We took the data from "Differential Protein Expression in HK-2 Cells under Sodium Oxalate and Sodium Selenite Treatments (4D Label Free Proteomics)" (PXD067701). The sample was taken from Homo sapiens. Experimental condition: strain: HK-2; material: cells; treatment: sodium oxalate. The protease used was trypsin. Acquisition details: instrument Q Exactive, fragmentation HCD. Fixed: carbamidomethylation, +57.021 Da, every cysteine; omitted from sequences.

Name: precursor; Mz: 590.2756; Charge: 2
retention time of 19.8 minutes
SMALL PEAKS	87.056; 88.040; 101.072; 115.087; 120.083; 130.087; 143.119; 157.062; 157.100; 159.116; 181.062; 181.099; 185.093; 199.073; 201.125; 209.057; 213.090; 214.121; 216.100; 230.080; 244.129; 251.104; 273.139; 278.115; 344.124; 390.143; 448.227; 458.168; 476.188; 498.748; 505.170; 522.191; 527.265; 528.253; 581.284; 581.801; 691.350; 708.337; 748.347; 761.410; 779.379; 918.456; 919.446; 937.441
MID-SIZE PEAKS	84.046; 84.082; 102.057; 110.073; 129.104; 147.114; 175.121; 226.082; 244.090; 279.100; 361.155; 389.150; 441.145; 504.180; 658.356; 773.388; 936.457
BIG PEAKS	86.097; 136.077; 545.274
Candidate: ENYDIPSADR
Confidence: 0.99
Other candidates: none found
Formula: C49H74N14O20
Monoisotopic mass: 1178.5204 Da
Matched intensity: 66%
Backbone bonds with an ion: 6 of 9
Protein's organism: Homo sapiens
Precursor neutral mass: 1178.537 Da
Annotated peaks: y(1) (175.121), y(4) (448.227), y(5) (545.274), y(5)^2+ (273.139), y(6) (658.356), y(7) (773.388), y(8) (936.457), b(2) (244.090), b(4) (522.191), y(5)-18 (527.265), y(5)-17 (528.253), y(8)-18 (918.456), b(2)-18 (226.082), b(3)-18 (389.150), b(4)-18 (504.180), b(4)-17 (505.170), a(1) (102.057), a(2) (216.100), internal-PS-28 (157.100), internal-PS (185.093), internal-YD-28 (251.104), internal-NY (278.115), internal-YD (279.100), imm. E-18 (84.046), imm. L/I (86.097), imm. N (87.056), imm. D (88.040), imm. Y (136.077)